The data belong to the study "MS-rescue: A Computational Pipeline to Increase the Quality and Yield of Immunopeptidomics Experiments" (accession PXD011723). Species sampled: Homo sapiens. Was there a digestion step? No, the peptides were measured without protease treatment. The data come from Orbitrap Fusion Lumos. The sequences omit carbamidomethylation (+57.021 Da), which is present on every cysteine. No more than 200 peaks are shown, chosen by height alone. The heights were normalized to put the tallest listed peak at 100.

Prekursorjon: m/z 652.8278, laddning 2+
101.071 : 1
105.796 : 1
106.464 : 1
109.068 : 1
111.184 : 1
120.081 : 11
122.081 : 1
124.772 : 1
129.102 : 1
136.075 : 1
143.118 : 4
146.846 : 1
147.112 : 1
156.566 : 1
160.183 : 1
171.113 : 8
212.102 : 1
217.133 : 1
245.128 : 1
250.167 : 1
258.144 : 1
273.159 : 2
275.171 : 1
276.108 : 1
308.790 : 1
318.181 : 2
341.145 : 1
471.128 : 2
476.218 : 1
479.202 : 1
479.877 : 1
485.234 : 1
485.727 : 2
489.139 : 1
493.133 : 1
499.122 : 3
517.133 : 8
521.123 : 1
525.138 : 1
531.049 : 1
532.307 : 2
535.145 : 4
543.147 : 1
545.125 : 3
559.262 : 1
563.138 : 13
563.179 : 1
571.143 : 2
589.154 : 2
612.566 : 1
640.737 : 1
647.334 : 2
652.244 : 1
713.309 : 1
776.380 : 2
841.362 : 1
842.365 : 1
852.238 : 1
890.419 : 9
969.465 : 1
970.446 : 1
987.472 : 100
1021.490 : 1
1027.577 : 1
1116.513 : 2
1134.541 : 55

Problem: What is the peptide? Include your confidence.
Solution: AVFPNEDGSLQK
Match confidence: 0.99

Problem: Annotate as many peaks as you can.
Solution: [(147.112, "y1"), (275.171, "y2"), (532.307, "y5"), (647.334, "y6"), (776.380, "y7"), (890.419, "y8"), (987.472, "y9"), (1134.541, "y10"), (171.113, "b2"), (318.181, "b3"), (129.102, "y1-H2O"), (258.144, "y2-NH3"), (969.465, "y9-H2O"), (970.446, "y9-NH3"), (485.234, "y9-H2O++"), (485.727, "y9-NH3++"), (559.262, "y10-NH3++"), (143.118, "a2"), (212.102, "int(PN)"), (217.133, "int(FP-CO)"), (245.128, "int(FP)"), (341.145, "int(PNE)"), (101.071, "immonium Q"), (120.081, "immonium F")]

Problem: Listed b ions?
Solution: b2 and b3.